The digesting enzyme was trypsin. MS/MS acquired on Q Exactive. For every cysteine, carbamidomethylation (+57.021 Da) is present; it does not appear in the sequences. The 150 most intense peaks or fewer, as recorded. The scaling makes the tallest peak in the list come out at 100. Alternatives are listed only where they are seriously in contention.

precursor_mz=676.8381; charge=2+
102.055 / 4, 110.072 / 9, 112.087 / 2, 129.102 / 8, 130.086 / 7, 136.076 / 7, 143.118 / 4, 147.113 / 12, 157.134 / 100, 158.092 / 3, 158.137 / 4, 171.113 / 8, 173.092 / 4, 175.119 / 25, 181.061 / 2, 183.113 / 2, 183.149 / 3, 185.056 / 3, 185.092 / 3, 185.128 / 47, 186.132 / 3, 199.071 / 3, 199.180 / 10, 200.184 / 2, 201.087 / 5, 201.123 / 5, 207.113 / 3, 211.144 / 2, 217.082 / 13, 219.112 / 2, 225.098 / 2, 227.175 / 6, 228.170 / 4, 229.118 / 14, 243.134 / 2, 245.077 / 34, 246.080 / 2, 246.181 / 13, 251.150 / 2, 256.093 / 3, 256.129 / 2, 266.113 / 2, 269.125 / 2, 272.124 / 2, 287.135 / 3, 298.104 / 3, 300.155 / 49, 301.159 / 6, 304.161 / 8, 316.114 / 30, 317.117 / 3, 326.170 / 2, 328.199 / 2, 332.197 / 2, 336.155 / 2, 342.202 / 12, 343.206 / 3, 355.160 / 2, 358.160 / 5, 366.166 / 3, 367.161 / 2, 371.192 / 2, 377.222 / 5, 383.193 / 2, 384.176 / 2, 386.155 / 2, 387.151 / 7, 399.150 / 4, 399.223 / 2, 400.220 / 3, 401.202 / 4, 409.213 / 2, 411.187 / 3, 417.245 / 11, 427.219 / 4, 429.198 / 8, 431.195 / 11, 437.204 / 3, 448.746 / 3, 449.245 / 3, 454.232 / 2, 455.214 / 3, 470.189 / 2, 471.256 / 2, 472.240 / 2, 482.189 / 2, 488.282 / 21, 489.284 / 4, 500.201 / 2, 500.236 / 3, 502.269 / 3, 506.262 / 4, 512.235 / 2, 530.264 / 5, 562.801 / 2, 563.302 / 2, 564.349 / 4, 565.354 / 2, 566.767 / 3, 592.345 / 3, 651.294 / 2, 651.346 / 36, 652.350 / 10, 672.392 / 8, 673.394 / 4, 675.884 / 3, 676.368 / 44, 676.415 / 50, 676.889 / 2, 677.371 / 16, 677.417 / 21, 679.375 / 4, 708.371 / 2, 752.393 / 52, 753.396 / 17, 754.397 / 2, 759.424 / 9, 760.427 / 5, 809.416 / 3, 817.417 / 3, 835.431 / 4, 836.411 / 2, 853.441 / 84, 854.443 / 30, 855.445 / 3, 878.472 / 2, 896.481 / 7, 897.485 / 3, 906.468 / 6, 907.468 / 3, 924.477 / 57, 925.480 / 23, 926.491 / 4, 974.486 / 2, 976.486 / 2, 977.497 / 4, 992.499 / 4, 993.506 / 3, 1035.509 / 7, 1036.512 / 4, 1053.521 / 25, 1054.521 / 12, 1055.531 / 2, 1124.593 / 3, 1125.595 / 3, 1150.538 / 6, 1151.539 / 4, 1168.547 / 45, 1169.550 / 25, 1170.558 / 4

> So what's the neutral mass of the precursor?
1351.662 Da, which is the difference m/z − 1.00728 multiplied by 2.

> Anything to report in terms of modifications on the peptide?
No, none to report.

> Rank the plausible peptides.
ALDEATTYALER
Confidence: 0.99

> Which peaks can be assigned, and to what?
102.055 [Imm-E]; 112.087 [Imm-R-17]; 136.076 [Imm-Y]; 157.134 [a2]; 158.092 [y1-17]; 158.137 [a2 iso1]; 173.092 [internal AT]; 175.119 [y1]; 185.128 [b2]; 186.132 [b2 iso1]; 201.087 [internal EA]; 201.123 [internal LD-28]; 217.082 [internal DE-28]; 229.118 [internal LD]; 243.134 [internal LE]; 245.077 [internal DE]; 246.080 [internal DE iso1]; 287.135 [y2-17]; 298.104 [internal DEA-18]; 300.155 [b3]; 301.159 [b3 iso1]; 304.161 [y2]; 316.114 [internal DEA]; 317.117 [internal DEA iso1]; 336.155 [internal TYA]; 358.160 [internal LDE]; 366.166 [internal TTY]; 400.220 [y3-17]; 401.202 [a4]; 411.187 [b4-18]; 417.245 [y3]; 427.219 [y7^2+]; 429.198 [b4]; 437.204 [internal ATTY]; 454.232 [y8-17^2+]; 471.256 [y4-17]; 472.240 [a5]; 488.282 [y4]; 489.284 [y4 iso1]; 500.236 [b5]; 651.346 [y5]; 652.350 [y5 iso1]; 752.393 [y6]; 753.396 [y6 iso1]; 754.397 [y6 iso2]; 835.431 [y7-18]; 836.411 [y7-17]; 853.441 [y7]; 854.443 [y7 iso1]; 855.445 [y7 iso2]; 906.468 [y8-18]; 907.468 [y8-18 iso1]; 924.477 [y8]; 925.480 [y8 iso1]; 926.491 [y8 iso2]; 1035.509 [y9-18]; 1036.512 [y9-18 iso1]; 1053.521 [y9]; 1054.521 [y9 iso1]; 1055.531 [y9 iso2]; 1150.538 [y10-18]; 1151.539 [y10-18 iso1]; 1168.547 [y10]; 1169.550 [y10 iso1]; 1170.558 [y10 iso2]

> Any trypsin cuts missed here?
None were missed.

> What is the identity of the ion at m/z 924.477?
m/z 924.477 = y8; the last 8 residues (ATTYALER), charge 1+.

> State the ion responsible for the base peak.
m/z 157.134 is a2: the first 2 residues (AL), charge 1+, minus CO.